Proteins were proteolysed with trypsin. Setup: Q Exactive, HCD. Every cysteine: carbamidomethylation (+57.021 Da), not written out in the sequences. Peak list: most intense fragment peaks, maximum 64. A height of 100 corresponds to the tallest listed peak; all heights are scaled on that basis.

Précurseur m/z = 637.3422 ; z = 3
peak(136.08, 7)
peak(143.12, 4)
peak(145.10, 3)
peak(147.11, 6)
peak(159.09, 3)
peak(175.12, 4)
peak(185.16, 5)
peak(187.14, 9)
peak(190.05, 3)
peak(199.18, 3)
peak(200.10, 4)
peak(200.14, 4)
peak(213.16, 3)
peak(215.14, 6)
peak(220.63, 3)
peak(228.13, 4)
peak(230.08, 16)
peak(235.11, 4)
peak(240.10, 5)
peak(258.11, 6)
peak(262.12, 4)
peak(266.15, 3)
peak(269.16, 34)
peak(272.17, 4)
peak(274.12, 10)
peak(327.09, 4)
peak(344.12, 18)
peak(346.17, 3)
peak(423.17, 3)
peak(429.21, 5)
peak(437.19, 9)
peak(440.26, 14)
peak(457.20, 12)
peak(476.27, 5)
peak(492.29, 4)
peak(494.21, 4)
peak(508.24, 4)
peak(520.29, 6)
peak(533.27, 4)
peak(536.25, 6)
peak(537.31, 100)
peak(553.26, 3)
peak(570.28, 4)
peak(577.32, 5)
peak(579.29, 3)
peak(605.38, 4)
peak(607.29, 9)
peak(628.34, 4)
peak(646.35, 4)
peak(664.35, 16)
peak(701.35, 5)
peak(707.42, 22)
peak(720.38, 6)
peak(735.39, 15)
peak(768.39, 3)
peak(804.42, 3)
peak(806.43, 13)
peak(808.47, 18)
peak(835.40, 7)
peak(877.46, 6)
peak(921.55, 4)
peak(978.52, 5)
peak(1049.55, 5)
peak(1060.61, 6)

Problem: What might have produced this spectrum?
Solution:
  DNNLLGTFNLTGIPPAPR [secure]

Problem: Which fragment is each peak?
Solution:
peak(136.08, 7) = unknown
peak(143.12, 4) = unknown
peak(145.10, 3) = unknown
peak(147.11, 6) = unknown
peak(159.09, 3) = unknown
peak(175.12, 4) = y1
peak(185.16, 5) = unknown
peak(187.14, 9) = internal LT-CO
peak(190.05, 3) = unknown
peak(199.18, 3) = unknown
peak(200.10, 4) = unknown
peak(200.14, 4) = internal NL-CO
peak(213.16, 3) = unknown
peak(215.14, 6) = internal LT
peak(220.63, 3) = y4++
peak(228.13, 4) = internal NL
peak(230.08, 16) = b2
peak(235.11, 4) = unknown
peak(240.10, 5) = unknown
peak(258.11, 6) = unknown
peak(262.12, 4) = internal FN
peak(266.15, 3) = internal PPA
peak(269.16, 34) = y5++
peak(272.17, 4) = y2
peak(274.12, 10) = unknown
peak(327.09, 4) = b3-NH3
peak(344.12, 18) = b3
peak(346.17, 3) = unknown
peak(423.17, 3) = unknown
peak(429.21, 5) = a4
peak(437.19, 9) = unknown
peak(440.26, 14) = y4
peak(457.20, 12) = b4
peak(476.27, 5) = unknown
peak(492.29, 4) = unknown
peak(494.21, 4) = unknown
peak(508.24, 4) = unknown
peak(520.29, 6) = y5-NH3
peak(533.27, 4) = unknown
peak(536.25, 6) = unknown
peak(537.31, 100) = y5
peak(553.26, 3) = b5-NH3
peak(570.28, 4) = b5
peak(577.32, 5) = unknown
peak(579.29, 3) = unknown
peak(605.38, 4) = unknown
peak(607.29, 9) = unknown
peak(628.34, 4) = unknown
peak(646.35, 4) = unknown
peak(664.35, 16) = unknown
peak(701.35, 5) = unknown
peak(707.42, 22) = y7
peak(720.38, 6) = unknown
peak(735.39, 15) = unknown
peak(768.39, 3) = unknown
peak(804.42, 3) = unknown
peak(806.43, 13) = unknown
peak(808.47, 18) = y8
peak(835.40, 7) = unknown
peak(877.46, 6) = unknown
peak(921.55, 4) = y9
peak(978.52, 5) = unknown
peak(1049.55, 5) = unknown
peak(1060.61, 6) = unknown

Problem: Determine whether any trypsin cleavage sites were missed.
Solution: Zero.